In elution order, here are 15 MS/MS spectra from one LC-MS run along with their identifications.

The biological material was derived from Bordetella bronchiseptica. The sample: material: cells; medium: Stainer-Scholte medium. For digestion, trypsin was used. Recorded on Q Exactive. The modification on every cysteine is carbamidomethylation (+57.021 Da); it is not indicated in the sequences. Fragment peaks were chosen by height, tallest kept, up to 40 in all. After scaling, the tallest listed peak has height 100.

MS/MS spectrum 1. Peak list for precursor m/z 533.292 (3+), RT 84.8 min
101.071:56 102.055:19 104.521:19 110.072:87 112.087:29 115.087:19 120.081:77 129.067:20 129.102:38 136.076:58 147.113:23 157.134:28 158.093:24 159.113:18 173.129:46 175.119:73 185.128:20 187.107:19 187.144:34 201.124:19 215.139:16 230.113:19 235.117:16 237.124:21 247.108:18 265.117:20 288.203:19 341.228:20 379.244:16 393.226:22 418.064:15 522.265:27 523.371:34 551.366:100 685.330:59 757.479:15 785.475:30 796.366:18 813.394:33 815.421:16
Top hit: LARPLPHQYEFAR
Est. probability: 99%
Modifications: none
Backbone bonds with an ion: 8 of 12
Protein: Glutamine--tRNA ligase (glnS, Q7WGA6)
Residues: 282-294
Precursor neutral mass: 1596.854 Da
What each peak is:
b5	551.366
imm(H)	110.072
imm(F)	120.081
y1	175.119
y5	685.330
imm(Y)	136.076
imm(Q)	101.071
a5	523.371
y6	813.394
b7	785.475
imm(R-NH3)	112.087
a2	157.134
y4	522.265
y1-NH3	158.093
y3	393.226
b2	185.128
b3	341.228
imm(E)	102.055
y6-NH3	796.366
internal PH	235.117
a7	757.479

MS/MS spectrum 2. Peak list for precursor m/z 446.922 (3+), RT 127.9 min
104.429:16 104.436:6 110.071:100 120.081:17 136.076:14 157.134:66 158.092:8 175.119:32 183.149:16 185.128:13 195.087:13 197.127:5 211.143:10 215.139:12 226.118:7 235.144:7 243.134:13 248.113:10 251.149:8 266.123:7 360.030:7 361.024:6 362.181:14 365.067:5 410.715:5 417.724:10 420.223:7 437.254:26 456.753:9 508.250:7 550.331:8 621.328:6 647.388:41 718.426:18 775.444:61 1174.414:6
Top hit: ALELHGAPIYVR
Est. probability: 99%
Modifications: none
Backbone bonds with an ion: 8 of 11
Protein: 4-hydroxy-3-methylbut-2-enyl diphosphate reductase (ispH, Q7WHF2)
Residues: 35-46
Precursor neutral mass: 1337.744 Da
What each peak is:
imm(H)	110.071
a2	157.134
y7	775.444
y5	647.388
y1	175.119
y3	437.254
y6	718.426
internal PI-CO	183.149
imm(Y)	136.076
internal LE	243.134
internal HG	195.087
b2	185.128
internal LE-CO	215.139
internal PI	211.143
y8 2+	456.753
y4	550.331
internal LH	251.149
y1-NH3	158.092
internal GAP	226.118
y3-NH3	420.223
internal HGA	266.123
b6	621.328

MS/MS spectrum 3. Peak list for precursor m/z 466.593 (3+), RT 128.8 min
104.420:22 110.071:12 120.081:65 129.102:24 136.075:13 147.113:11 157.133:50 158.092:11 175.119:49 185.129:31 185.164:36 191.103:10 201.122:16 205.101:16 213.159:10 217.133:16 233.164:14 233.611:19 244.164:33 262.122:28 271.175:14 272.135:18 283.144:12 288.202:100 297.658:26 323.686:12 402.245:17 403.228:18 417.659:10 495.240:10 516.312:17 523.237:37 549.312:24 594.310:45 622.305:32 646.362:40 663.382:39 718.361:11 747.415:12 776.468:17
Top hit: RDHGGVIFIDLR
Est. probability: 99%
Modifications: none
Backbone bonds with an ion: 10 of 11
Protein: Aspartate--tRNA(Asp/Asn) ligase (aspS, Q7WR42)
Residues: 28-39
Precursor neutral mass: 1396.757 Da
What each peak is:
y2	288.202
imm(F)	120.081
y1	175.119
a6	594.310
y5	663.382
b5	523.237
internal VI-CO	185.164
b6	622.305
b5 2+	262.122
b4 2+	233.611
b2	272.135
y3	403.228
y4	516.312
y6	776.468
b3 2+	205.101
y2-NH3	271.175
imm(H)	110.071
b7-NH3	718.361
y1-NH3	158.092
a5	495.240
internal VI	213.159
Likely also present: ALTPFLNR, 2+, precursor 466.27. Ions: b2 185.129, y3 402.245, y4 549.312, y5 646.362, y6 747.415

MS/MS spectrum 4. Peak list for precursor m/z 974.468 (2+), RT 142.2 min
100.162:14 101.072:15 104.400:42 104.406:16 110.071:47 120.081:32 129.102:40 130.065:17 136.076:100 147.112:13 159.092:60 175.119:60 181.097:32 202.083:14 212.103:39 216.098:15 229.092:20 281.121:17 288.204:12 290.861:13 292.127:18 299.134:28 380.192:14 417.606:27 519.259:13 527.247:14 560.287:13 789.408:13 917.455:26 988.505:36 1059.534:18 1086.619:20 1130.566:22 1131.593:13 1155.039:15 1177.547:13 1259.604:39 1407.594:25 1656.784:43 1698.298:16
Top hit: YQPNSVEAAAQQTWQAR
Est. probability: 99%
Modifications: none
Backbone bonds with an ion: 9 of 16
Protein: Leucine--tRNA ligase (leuS, Q7WH33)
Residues: 5-21
Precursor neutral mass: 1946.921 Da
What each peak is:
imm(Y)	136.076
imm(W)	159.092
y1	175.119
y15	1656.784
internal PN	212.103
y11	1259.604
y8	988.505
internal PNS	299.134
y7	917.455
y10	1130.566
y9	1059.534
b2	292.127
internal PNS-H2O	281.121
imm(Q)	101.072
internal PNSVE	527.247
internal NS	202.083
y4	560.287
y6	789.408

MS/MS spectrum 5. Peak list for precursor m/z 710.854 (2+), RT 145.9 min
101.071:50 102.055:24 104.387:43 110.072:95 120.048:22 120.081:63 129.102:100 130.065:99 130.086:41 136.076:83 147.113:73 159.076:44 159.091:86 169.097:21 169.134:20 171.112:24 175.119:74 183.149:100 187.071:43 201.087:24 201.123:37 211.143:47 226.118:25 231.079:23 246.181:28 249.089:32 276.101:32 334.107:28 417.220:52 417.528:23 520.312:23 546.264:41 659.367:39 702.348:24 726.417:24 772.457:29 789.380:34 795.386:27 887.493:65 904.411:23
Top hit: GEM[Oxidation]TVDLGNLEVK
Est. probability: 99%
Modifications: oxidation on M3
Backbone bonds with an ion: 7 of 12
Protein: Metallo-beta-lactamase domain protein (L490_0647, A0ABR4RNL4)
Residues: 144-156
Precursor neutral mass: 1419.693 Da
What each peak is:
y1-H2O	129.102
y1	147.113
y8	887.493
a2	159.076
b2	187.071
y1-NH3	130.086
y6	659.367
y7	772.457
b3	334.107
y2	246.181
imm(E)	102.055
parent-NH3 2+	702.348

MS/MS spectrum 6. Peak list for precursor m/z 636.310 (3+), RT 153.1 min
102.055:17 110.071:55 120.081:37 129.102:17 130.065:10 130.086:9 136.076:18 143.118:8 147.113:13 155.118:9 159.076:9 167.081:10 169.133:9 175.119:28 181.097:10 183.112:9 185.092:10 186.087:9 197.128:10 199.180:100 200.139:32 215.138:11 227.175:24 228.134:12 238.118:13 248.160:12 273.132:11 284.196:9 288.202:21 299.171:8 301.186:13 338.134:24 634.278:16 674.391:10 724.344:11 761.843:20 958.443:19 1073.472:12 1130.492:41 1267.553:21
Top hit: LLGTPSAHGDAYCFELR
Est. probability: 99%
Modifications: only the fixed ones
Backbone bonds with an ion: 10 of 16
Protein: Glyoxalase-like domain protein (L490_0933, A0ABR4RG90)
Residues: 210-226
Precursor neutral mass: 1905.908 Da
What each peak is:
a2	199.180
imm(H)	110.071
y9	1130.492
imm(F)	120.081
y1	175.119
b2	227.175
y10	1267.553
y2	288.202
y13 2+	761.843
y7	958.443
imm(Y)	136.076
imm(E)	102.055
y10 2+	634.278
y8	1073.472
y5	724.344
internal PS	185.092
internal PS-H2O	167.081
internal GT	159.076
b3	284.196

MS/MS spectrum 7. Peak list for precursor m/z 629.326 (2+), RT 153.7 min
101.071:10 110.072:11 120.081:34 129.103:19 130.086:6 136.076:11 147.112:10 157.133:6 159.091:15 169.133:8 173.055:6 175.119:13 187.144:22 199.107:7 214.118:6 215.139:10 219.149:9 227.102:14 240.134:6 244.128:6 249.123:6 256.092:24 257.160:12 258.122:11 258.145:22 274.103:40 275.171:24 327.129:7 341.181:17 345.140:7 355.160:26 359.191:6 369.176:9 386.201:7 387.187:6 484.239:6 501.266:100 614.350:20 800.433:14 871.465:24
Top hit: GDTIAWLPEQK
Est. probability: 99%
Modifications: none
Backbone bonds with an ion: 8 of 10
Protein: Metallo-beta-lactamase domain protein (L490_0647, A0ABR4RNL4)
Residues: 167-177
Precursor neutral mass: 1256.637 Da
What each peak is:
y4	501.266
b3	274.103
internal PEQ	355.160
y7	871.465
y2	275.171
b3-H2O	256.092
internal TI-CO	187.144
y2-NH3	258.145
y5	614.350
y1-H2O	129.103
imm(W)	159.091
y6	800.433
internal PE	227.102
y2-H2O	257.160
internal AW	258.122
y1	147.112
imm(Q)	101.071
internal TI	215.139
b4-H2O	369.176
y3-H2O	386.201
internal PE-CO	199.107
y4-NH3	484.239
b2	173.055
a4	359.191
b4	387.187
y1-NH3	130.086

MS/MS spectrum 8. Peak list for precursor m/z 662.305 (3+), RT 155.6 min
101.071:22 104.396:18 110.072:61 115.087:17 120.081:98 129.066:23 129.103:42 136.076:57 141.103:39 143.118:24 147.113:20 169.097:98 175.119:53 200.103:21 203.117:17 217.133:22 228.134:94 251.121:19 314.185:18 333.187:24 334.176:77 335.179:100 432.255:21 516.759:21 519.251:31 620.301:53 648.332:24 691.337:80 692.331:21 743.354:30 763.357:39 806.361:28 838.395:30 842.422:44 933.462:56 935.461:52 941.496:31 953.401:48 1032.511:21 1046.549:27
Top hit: FMLHYNM[Oxidation]PPFATGETGR
Est. probability: 95%
Modifications: oxidation on M7
Backbone bonds with an ion: 10 of 16
Protein: Polyribonucleotide nucleotidyltransferase (pnp, Q7WCQ0)
Residues: 381-397
Precursor neutral mass: 1983.893 Da
What each peak is:
imm(F)	120.081
y7	691.337
imm(H)	110.072
imm(Y)	136.076
y1	175.119
y6	620.301
y9	935.461
b7	953.401
y5	519.251
y8	838.395
b6	806.361
y3	333.187
y10 2+	516.759
b5	692.331
y10	1032.511
a2	251.121

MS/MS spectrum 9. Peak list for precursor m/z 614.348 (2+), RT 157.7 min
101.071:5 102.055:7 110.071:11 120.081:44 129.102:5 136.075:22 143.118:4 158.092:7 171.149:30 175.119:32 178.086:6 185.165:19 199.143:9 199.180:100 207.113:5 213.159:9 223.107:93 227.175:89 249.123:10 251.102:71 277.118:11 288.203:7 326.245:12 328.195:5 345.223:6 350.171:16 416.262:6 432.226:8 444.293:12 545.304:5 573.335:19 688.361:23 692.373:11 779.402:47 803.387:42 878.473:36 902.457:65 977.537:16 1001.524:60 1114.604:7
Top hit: ILVVDDEVGIR
Est. probability: 99%
Modifications: none
Backbone bonds with an ion: 10 of 10
Protein: Response regulator receiver domain protein (L490_5118, A0ABR4RGH0)
Residues: 4-14
Precursor neutral mass: 1226.681 Da
What each peak is:
a2	199.180
b2	227.175
y8	902.457
y9	1001.524
y7	803.387
y1	175.119
internal VV-CO	171.149
y6	688.361
internal LV-CO	185.165
y5	573.335
b3	326.245
y4	444.293
internal VV	199.143
internal LV	213.159
y2	288.203
y1-NH3	158.092
y10	1114.604
imm(E)	102.055
y3	345.223
y3-NH3	328.195
Likely also present: SYVVSFEQLR, 2+, precursor 614.32. Ions: b2 251.102, b3 350.171, y3 416.262, y4 545.304, y5 692.373, y6 779.402, y7 878.473, y8 977.537

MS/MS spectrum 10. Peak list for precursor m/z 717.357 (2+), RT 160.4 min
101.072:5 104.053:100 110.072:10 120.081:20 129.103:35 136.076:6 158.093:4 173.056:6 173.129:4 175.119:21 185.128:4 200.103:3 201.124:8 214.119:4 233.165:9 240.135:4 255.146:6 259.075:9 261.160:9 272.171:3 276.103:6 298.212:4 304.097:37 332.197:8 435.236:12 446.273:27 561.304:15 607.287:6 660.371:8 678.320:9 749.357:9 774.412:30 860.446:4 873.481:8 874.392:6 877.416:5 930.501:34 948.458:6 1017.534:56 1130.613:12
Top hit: DGMLSGVNVDATVR
Est. probability: 99%
Modifications: none
Backbone bonds with an ion: 10 of 13
Protein: 1-(5-phosphoribosyl)-5-[(5-phosphoribosylamino)methylideneamino] imidazole-4-carboxamide isomerase (hisA, Q7WDY0)
Residues: 173-186
Precursor neutral mass: 1432.699 Da
What each peak is:
imm(M)	104.053
y10	1017.534
b3	304.097
y9	930.501
y7	774.412
y4	446.273
y1	175.119
y5	561.304
y11	1130.613
y8	873.481
internal LS	201.124
y6	660.371
b2	173.056
a3	276.103
internal VN	214.119
internal LS-CO	173.129
y1-NH3	158.093
Likely also present: KLPAAHLALADVAQAAGDYPR, 3+, precursor 716.72. Ions: y2 272.171, y3 435.236, y5 607.287, y6 678.320, y7 749.357, y8 877.416, y9 948.458

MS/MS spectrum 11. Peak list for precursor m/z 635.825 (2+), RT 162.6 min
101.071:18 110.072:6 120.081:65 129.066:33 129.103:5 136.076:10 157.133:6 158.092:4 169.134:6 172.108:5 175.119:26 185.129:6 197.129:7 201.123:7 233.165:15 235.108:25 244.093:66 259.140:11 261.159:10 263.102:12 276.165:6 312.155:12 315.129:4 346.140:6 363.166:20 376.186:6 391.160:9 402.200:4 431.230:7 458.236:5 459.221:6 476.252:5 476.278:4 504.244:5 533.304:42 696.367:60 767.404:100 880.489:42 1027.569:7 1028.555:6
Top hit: GADFLAYGSITR
Est. probability: 99%
Modifications: none
Backbone bonds with an ion: 9 of 11
Protein: Tol-Pal system protein TolB (tolB, Q7WFN4)
Residues: 109-120
Precursor neutral mass: 1269.635 Da
What each peak is:
y7	767.404
b3	244.093
imm(F)	120.081
y6	696.367
y5	533.304
y8	880.489
b2	129.066
y1	175.119
internal AY	235.108
a4	363.166
a2	101.071
internal FL-CO	233.165
internal DF	263.102
y2-NH3	259.140
imm(Y)	136.076
internal FL	261.159
b4	391.160
internal SI	201.123
y2	276.165
internal LA	185.129
internal DFL	376.186
internal LA-CO	157.133
b5	504.244
a5	476.252
y4	476.278
y1-NH3	158.092

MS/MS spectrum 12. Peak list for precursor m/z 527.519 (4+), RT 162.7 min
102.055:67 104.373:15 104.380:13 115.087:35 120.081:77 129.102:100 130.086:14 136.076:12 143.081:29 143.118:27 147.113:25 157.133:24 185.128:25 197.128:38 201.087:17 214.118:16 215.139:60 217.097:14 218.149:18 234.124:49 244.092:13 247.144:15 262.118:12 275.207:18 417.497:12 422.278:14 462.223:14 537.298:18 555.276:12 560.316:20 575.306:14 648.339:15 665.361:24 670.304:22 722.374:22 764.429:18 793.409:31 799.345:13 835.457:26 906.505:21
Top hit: ELSKDDEAELAAAVQDFKK
Est. probability: 90%
Modifications: none
Backbone bonds with an ion: 8 of 18
Protein: ATP synthase subunit alpha (atpA, Q7WEM7)
Residues: 491-509
Precursor neutral mass: 2106.047 Da
What each peak is:
y1-H2O	129.102
imm(F)	120.081
a1	102.055
a2	215.139
internal AA-CO	115.087
internal AA	143.081
y7	835.457
internal LA	185.128
y1	147.113
internal LA-CO	157.133
y5	665.361
b6-H2O	670.304
y8	906.505
y6	764.429
y4	537.298
y2	275.207
internal EA	201.087
internal AAA	214.118
y5-NH3	648.339
y1-NH3	130.086
y3	422.278
internal QD	244.092
b7-H2O	799.345
b5-H2O	555.276

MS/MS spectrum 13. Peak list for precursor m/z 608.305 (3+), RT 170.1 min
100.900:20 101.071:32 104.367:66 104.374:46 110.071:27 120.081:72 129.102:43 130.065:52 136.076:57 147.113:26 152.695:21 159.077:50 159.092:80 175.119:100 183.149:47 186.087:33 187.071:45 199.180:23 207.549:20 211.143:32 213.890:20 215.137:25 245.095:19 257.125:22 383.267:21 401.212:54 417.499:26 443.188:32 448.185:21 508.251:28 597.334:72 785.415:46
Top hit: DAANAAPIWQSTPVPER
Est. probability: 90%
Modifications: none
Backbone bonds with an ion: 6 of 16
Protein: Bifunctional protein PutA (putA, A0A0H3LL36)
Residues: 686-702
Precursor neutral mass: 1821.893 Da
What each peak is:
y1	175.119
imm(W)	159.092
y5	597.334
y3	401.212
a2	159.077
y7	785.415
b2	187.071
b5	443.188
imm(Q)	101.071
internal AAN	257.125

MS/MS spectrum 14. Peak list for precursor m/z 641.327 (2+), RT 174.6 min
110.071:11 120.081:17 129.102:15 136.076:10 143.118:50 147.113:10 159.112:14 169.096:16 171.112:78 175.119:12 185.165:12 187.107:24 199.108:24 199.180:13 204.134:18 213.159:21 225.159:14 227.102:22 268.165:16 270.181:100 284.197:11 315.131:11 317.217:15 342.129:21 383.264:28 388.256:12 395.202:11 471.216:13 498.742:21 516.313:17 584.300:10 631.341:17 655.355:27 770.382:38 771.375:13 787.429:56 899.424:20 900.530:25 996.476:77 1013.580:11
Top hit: VSVPEDFLYGR
Est. probability: 99%
Modifications: none
Backbone bonds with an ion: 7 of 10
Protein: DNA-directed RNA polymerase subunit beta (rpoB, Q7WRD9)
Residues: 290-300
Precursor neutral mass: 1280.639 Da
What each peak is:
y8	996.476
y6	770.382
y5	655.355
b2	187.107
internal PED	342.129
y8 2+	498.742
y7	899.424
imm(F)	120.081
b2-H2O	169.096
b3-H2O	268.165
a2	159.112
y1	175.119
y3	395.202
imm(Y)	136.076
Likely also present: AVVLIGVDGAAIGK, 2+, precursor 641.89. Ions: y1 147.113, b2 171.112, y2 204.134, b3 270.181, y3 317.217, b4 383.264, y4 388.256, y6 516.313, y7 631.341, y9 787.429

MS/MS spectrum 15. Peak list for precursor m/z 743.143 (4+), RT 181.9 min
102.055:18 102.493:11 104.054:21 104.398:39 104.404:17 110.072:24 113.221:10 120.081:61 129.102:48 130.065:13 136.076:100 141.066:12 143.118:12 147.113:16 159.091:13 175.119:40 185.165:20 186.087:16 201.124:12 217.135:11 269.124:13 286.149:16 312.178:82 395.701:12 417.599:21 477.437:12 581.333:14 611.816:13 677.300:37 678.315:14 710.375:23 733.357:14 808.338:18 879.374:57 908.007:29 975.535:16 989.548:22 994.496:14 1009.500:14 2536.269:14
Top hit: ERPVVENGQIVIRPINYLAMSYDHR
Est. probability: 90%
Modifications: none
Backbone bonds with an ion: 11 of 24
Protein: Dihydrolipoyllysine-residue succinyltransferase (L490_3436, A0ABR4REN2)
Residues: 224-248
Precursor neutral mass: 2968.543 Da
What each peak is:
imm(Y)	136.076
y2	312.178
y7	879.374
y1	175.119
y5	677.300
b16 2+	908.007
imm(H)	110.072
b6	710.375
b17 2+	989.548
imm(M)	104.054
a1	102.055
y6	808.338
internal GQ	186.087
b2	286.149
b9	1009.500
b5	581.333
b2-NH3	269.124